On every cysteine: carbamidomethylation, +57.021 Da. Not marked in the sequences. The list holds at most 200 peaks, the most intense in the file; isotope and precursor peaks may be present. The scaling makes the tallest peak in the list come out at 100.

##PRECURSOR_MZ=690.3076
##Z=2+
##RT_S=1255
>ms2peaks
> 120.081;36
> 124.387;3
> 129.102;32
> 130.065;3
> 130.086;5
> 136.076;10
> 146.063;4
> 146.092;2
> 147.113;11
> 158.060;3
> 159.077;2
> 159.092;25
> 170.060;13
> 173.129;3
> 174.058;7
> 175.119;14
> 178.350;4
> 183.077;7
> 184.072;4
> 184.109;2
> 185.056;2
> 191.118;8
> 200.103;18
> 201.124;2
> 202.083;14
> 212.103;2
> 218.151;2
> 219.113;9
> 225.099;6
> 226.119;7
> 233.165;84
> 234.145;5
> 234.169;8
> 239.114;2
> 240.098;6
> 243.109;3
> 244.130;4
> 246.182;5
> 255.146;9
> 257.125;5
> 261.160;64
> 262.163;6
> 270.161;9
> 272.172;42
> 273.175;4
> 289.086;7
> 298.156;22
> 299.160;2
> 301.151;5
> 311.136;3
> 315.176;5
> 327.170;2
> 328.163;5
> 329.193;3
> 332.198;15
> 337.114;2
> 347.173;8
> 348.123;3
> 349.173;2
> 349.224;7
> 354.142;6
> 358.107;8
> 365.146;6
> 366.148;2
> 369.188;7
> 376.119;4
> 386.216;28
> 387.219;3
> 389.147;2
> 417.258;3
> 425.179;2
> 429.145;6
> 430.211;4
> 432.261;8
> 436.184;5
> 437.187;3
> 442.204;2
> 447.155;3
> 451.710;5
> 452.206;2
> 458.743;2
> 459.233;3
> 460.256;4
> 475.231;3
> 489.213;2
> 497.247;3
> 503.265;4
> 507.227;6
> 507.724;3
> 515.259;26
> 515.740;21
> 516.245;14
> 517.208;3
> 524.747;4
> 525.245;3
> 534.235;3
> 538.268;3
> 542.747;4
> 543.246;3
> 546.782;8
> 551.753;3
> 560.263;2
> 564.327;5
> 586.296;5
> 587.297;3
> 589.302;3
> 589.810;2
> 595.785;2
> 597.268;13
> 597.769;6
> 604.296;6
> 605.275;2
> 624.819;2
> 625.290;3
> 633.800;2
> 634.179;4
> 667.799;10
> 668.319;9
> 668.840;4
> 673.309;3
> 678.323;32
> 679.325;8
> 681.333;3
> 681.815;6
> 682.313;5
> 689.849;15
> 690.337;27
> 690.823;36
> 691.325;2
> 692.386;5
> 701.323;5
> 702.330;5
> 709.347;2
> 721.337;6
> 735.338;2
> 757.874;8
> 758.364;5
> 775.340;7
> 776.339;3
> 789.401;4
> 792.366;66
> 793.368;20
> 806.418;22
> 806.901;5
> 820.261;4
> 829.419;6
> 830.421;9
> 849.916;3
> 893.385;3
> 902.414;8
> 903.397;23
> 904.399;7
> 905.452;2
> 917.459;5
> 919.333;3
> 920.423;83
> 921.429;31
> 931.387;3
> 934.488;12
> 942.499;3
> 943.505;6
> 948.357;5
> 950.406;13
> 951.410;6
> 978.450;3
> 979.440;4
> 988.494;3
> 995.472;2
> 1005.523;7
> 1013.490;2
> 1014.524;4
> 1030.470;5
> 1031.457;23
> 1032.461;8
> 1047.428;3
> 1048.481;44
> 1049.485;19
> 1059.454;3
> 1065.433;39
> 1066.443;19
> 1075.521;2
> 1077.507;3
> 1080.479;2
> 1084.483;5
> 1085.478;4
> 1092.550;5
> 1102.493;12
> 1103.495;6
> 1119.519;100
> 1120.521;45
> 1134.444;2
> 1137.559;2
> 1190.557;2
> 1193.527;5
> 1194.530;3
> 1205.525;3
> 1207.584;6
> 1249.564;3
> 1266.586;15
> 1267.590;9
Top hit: WKDGGDCEWVK
Assignment confidence: 0.90
Chemical formula: C61H86N16O19S; Monoisotopic mass: 1378.5976 Da; Error: +2.2 ppm; Share of listed intensity explained: 13%; Backbone bonds with an ion: 8 of 10; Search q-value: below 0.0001
Explained peaks:
129.10,y1-H2O
130.09,y1-NH3
147.11,y1
159.09,immonium W
246.18,y2
298.16,b2-NH3
299.16,b2-NH3 iso1
430.21,b3
432.26,y3
597.27,y10++
597.77,y10++ iso1
721.34,y5
893.39,y7
948.36,b8
950.41,y8
951.41,y8 iso1
1047.43,y9-H2O
1065.43,y9
1066.44,y9 iso1
1193.53,y10
1194.53,y10 iso1

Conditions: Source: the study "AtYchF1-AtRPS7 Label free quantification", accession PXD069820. Species: Arabidopsis thaliana. The sample: material: whole seedlings; time: 11 days old. Digestion protease: trypsin. Fragment spectra were generated by HCD and measured on Orbitrap Fusion Lumos.